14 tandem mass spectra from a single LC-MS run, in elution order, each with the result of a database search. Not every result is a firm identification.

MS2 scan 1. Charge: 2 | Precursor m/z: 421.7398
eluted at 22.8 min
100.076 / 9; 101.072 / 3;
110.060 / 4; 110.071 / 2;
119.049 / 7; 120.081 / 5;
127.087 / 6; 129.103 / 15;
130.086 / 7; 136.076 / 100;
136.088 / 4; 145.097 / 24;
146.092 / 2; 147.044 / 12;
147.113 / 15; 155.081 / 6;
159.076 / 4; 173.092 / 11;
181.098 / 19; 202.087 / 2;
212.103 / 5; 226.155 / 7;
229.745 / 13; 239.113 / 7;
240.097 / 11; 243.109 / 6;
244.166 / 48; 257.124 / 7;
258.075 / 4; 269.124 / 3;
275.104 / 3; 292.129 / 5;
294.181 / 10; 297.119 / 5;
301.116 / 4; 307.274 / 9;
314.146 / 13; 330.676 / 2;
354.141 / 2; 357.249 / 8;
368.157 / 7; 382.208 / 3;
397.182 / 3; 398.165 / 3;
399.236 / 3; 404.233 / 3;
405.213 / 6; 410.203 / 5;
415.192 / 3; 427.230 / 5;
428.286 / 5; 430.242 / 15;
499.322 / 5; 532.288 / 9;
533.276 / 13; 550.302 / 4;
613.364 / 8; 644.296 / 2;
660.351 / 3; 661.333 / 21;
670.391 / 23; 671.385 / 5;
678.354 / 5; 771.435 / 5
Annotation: 147.113 y1 | 244.166 y2 | 357.249 y3 | 428.286 y4 | 499.322 y5 | 613.364 y6 | 670.391 y7 | 771.435 y8 | 173.092 b2 | 415.192 b5 | 129.103 y1-H2O | 130.086 y1-NH3 | 226.155 y2-H2O | 155.081 b2-H2O | 212.103 b3-H2O | 397.182 b5-H2O | 398.165 b5-NH3 | 678.354 b8-H2O | 145.097 a2 | 243.109 int(GNA) | 257.124 int(NAA) | 314.146 int(GNAA)
Proposed peptide: ATGNAALPK
ID confidence: 0.99
PTMs: none

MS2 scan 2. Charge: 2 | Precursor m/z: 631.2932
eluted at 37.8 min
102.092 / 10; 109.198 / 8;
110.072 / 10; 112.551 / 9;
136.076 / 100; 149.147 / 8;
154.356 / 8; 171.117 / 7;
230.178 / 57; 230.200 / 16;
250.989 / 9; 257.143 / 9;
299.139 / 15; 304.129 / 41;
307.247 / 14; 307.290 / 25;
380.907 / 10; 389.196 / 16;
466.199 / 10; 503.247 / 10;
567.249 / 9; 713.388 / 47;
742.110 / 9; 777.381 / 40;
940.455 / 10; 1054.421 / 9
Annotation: 466.199 y4 | 567.249 y5 | 777.381 y7 | 389.196 y7^2+ | 940.455 y8 | 503.247 y5-CH4SO | 713.388 y7-CH4SO | 304.129 b3-H2O | 136.076 immonium Y
Proposed peptide: GTYYPLTGM(+15.99)DK
ID confidence: 0.90
PTMs: oxidation on M9

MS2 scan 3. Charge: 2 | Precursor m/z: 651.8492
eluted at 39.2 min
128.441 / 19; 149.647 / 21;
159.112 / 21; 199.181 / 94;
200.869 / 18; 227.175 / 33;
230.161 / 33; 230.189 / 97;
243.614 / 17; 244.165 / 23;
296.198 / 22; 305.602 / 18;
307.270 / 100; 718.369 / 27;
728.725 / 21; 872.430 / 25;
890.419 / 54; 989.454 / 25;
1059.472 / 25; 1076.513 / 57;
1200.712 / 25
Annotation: 718.369 y6 | 890.419 y8 | 1076.513 y10 | 227.175 b2 | 296.198 b3-H2O | 199.181 a2
Proposed peptide: LISVGDINQDTK
ID confidence: 0.90
PTMs: none

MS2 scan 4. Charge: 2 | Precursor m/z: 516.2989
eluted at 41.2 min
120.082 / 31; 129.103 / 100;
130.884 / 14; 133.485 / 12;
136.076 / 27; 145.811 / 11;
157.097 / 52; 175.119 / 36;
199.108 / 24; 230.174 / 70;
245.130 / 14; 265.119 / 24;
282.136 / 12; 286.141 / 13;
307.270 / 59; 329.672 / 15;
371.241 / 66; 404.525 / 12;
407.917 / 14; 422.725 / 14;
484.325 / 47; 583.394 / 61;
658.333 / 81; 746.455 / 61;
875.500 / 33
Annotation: 175.119 y1 | 371.241 y3 | 484.325 y4 | 583.394 y5 | 746.455 y6 | 875.500 y7 | 157.097 b2 | 286.141 b3 | 129.103 a2 | 136.076 immonium Y
Proposed peptide: GVEYVIPVR
ID confidence: 0.99
PTMs: none

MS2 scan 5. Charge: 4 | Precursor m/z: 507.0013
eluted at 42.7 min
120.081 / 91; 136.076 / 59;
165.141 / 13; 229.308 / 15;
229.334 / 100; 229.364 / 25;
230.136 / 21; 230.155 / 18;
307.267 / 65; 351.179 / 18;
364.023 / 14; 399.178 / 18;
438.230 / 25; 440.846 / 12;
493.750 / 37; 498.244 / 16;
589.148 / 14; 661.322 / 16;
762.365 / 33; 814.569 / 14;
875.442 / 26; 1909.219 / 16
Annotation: 661.322 y5 | 762.365 y6 | 875.442 y7 | 438.230 y7^2+ | 351.179 b3 | 498.244 b4 | 493.750 y8-NH3^2+ | 399.178 int(NHF) | 120.081 immonium F | 136.076 immonium Y
Proposed peptide: VNHFVDYFQLTNDREK
ID confidence: 0.90
PTMs: none

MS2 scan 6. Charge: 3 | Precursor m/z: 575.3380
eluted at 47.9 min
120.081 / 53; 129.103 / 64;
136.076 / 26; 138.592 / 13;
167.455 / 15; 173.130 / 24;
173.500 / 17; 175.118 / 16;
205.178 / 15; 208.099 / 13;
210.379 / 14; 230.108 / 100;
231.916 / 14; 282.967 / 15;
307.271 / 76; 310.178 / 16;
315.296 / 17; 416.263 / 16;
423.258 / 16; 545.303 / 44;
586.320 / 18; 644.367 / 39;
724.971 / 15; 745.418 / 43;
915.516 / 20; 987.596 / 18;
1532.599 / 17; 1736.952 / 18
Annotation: 175.118 y1 | 416.263 y3 | 545.303 y4 | 644.367 y5 | 745.418 y6 | 915.516 y8
Proposed peptide: VKPLEIEGLTVEQLR
ID confidence: 0.90
PTMs: none

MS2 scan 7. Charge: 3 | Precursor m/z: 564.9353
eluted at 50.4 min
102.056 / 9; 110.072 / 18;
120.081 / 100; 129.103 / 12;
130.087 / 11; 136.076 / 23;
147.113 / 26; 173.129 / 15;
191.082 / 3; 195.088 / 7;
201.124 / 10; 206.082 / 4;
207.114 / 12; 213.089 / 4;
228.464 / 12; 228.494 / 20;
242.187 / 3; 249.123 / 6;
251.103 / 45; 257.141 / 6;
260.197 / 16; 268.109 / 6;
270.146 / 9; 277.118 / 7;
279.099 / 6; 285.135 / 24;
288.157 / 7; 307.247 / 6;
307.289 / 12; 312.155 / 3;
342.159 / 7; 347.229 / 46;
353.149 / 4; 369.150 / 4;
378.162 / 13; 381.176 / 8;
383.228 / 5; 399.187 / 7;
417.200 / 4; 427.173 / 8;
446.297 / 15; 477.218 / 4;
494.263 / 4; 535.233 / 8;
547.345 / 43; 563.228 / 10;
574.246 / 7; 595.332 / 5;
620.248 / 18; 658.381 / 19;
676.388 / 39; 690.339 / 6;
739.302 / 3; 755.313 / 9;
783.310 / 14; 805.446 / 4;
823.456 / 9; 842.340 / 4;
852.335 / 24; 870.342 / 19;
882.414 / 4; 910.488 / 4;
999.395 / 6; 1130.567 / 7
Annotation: 147.113 y1 | 260.197 y2 | 347.229 y3 | 446.297 y4 | 547.345 y5 | 676.388 y6 | 823.456 y7 | 910.488 y8 | 1130.567 y10 | 279.099 b2 | 563.228 b4 | 620.248 b5 | 783.310 b6 | 870.342 b7 | 129.103 y1-H2O | 130.087 y1-NH3 | 242.187 y2-H2O | 658.381 y6-H2O | 805.446 y7-H2O | 852.335 b7-H2O | 999.395 b8-H2O | 251.103 a2 | 535.233 a4 | 755.313 a6 | 173.129 int(TV-CO) | 195.088 int(HG) | 201.124 int(TV) | 249.123 int(FE-CO) | 257.141 int(FH-CO) | 270.146 int(TVS-H2O) | 277.118 int(FE) | 285.135 int(FH) | 288.157 int(TVS) | 417.200 int(ETVS) | 102.056 immonium E | 110.072 immonium H | 120.081 immonium F | 136.076 immonium Y
Proposed peptide: DYFHGYSFETVSLK
ID confidence: 0.99
PTMs: none

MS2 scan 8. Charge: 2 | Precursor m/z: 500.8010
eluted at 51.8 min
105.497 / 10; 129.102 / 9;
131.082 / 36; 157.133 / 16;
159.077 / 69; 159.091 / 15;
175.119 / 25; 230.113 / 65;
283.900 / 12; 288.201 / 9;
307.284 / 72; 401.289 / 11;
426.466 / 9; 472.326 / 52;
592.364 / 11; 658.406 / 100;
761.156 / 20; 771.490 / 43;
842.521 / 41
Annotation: 175.119 y1 | 288.201 y2 | 401.289 y3 | 472.326 y4 | 658.406 y5 | 771.490 y6 | 842.521 y7 | 159.077 b2 | 230.113 b3 | 131.082 a2 | 159.091 immonium W
Proposed peptide: SAALWALIR
ID confidence: 0.99
PTMs: none

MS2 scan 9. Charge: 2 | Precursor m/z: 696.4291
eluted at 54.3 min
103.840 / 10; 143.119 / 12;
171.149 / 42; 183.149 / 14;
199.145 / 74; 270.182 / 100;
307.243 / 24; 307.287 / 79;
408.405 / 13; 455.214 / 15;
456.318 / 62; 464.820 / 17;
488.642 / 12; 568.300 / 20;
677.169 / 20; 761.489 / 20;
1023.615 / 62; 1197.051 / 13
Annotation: 456.318 y4 | 1023.615 y9 | 199.145 b2 | 270.182 b3 | 171.149 a2 | 455.214 int(PLDE) | 568.300 int(PLDEL)
Proposed peptide: VVAVPLDELPIVK
ID confidence: 0.90
PTMs: none

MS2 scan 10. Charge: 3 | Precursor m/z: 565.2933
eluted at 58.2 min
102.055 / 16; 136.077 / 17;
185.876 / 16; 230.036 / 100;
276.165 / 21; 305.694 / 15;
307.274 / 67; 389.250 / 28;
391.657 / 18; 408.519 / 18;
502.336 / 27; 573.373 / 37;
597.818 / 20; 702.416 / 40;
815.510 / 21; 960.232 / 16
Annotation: 276.165 y2 | 389.250 y3 | 502.336 y4 | 573.373 y5 | 702.416 y6 | 815.510 y7 | 102.055 immonium E | 136.077 immonium Y
Proposed peptide: ISEYEEQLEALLTR
ID confidence: 0.90
PTMs: none

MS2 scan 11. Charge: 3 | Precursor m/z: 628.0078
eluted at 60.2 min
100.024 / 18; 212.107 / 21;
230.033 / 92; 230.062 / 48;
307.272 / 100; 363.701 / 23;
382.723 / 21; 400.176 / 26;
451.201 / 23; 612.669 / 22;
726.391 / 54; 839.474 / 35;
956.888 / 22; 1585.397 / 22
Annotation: 726.391 b7 | 363.701 b7^2+ | 839.474 b8
Proposed peptide: RGEVANVILTAFSYVDK
ID confidence: 0.60

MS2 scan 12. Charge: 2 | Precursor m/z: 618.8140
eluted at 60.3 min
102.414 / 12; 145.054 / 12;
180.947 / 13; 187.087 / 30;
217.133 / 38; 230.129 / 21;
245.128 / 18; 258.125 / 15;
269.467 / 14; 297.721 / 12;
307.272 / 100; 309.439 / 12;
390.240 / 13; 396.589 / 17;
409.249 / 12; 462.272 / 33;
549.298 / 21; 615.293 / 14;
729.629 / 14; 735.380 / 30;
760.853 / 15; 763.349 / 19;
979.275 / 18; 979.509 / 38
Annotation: 462.272 y4 | 549.298 y5 | 735.380 y6 | 979.509 y8 | 258.125 b2 | 230.129 a2 | 615.293 int(PFWSP)
Proposed peptide: AWPFWSPFAK
ID confidence: 0.90
PTMs: none

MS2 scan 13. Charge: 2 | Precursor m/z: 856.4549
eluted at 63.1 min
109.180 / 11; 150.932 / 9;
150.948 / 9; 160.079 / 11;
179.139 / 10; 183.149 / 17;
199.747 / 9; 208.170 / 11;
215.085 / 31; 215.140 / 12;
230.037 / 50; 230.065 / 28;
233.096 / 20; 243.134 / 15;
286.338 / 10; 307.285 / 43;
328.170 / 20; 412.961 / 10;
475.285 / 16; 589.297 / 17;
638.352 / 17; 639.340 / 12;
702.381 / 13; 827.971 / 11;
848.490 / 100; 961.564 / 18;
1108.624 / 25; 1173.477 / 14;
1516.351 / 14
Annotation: 475.285 y4 | 638.352 y5 | 848.490 y7 | 961.564 y8 | 1108.624 y9 | 233.096 b2 | 215.085 b2-H2O | 328.170 b3-H2O | 215.140 int(TL) | 243.134 int(LE) | 589.297 int(PIYSQ) | 702.381 int(PIYSQI)
Proposed peptide: MTLEEFLPIYSQIK
ID confidence: 0.90
PTMs: none

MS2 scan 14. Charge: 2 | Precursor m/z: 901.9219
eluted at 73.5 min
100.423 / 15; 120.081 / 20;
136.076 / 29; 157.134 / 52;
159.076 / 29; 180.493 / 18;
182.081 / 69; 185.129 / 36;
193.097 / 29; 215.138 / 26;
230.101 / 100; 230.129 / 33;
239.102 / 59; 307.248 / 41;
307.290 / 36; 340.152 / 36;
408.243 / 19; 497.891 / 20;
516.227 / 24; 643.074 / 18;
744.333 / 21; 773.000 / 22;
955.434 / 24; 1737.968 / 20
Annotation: 182.081 y1 | 239.102 y2 | 340.152 y3 | 185.129 b2 | 516.227 b5 | 744.333 b7 | 955.434 b9-H2O | 157.134 a2 | 159.076 int(TG) | 215.138 int(LT) | 120.081 immonium F | 136.076 immonium Y
Proposed peptide: AISDELDQTFTELTGY
ID confidence: 0.90
PTMs: none

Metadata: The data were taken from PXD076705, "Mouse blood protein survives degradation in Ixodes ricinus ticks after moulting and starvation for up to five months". The sample was sourced from Ixodes ricinus. The sample: material: whole tick protein extract (pooled ticks). Proteolysis was carried out with trypsin. Instrument used: Q Exactive HF. Fragmentation used: HCD.